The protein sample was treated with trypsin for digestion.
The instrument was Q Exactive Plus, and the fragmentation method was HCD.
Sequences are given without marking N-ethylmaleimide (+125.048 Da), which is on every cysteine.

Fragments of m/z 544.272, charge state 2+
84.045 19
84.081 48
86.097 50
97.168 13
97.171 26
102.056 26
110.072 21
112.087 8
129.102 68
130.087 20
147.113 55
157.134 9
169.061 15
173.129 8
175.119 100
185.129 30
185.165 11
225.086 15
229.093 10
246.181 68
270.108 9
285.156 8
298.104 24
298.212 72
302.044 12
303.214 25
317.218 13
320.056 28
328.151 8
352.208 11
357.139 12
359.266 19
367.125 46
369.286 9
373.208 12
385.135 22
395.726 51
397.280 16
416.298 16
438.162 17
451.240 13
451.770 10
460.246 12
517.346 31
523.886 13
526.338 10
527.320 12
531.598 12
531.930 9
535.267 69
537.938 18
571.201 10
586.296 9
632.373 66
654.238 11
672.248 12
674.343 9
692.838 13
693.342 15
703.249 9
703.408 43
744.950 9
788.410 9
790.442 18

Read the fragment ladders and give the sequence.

Given a precursor m/z of 544.272 and a charge of 2+, the neutral mass equals 1086.529 Da.

From the C-terminus, the y series, with water plus one proton (19.018) as its origin:
y1 175.119: +156.101 = R
y2 303.214: +128.095 = K
y3 416.298: +113.084 = L/I
y4 517.346: +101.048 = T
y5 632.373: +115.027 = D
y6 703.408: +71.035 = A
y7 790.442: +87.034 = S
Beyond the last y ion, up to the whole peptide (MH+): 297.09 = unidentified residues

Starting from a proton (1.007), the b series reads from the N-terminus:
b? 169.061: +168.054 = unidentified residues
b? 298.104: +129.043 = E
b? 385.135: +87.031 = S
b? 571.201: +186.066 = possibly W, or A + D, or E + G (order not shown)
b? 672.248: +101.047 = T
Taking water and the last b ion from MH+ leaves 397.28 = unidentified residues

These steps get as far as <gap 168.054>ESADTLKR, leaving the gaps open. Mass does not tell L from I, so L stands for either.

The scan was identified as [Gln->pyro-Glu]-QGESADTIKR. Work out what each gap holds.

168.054: [Gln->pyro-Glu]-QG, 168.053 by calculation
Peptide mass: 1086.531 Da (calculated).

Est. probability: 0.99
Peak annotations: 84.045 [a1]; 84.081 [immonium K-NH3]; 86.097 [immonium L/I]; 102.056 [immonium E]; 112.087 [immonium R-NH3]; 169.061 [b2]; 175.119 [y1]; 270.108 [a3]; 298.104 [b3]; 303.214 [y2]; 352.208 [y6++]; 357.139 [a4]; 367.125 [b4-H2O]; 385.135 [b4]; 395.726 [y7++]; 416.298 [y3]; 438.162 [b5-H2O]; 451.240 [y8-H2O++]; 460.246 [y8++]; 517.346 [y4]; 535.267 [parent-H2O++]; 571.201 [b6]; 632.373 [y5]; 654.238 [b7-H2O]; 672.248 [b7]; 703.408 [y6]; 790.442 [y7]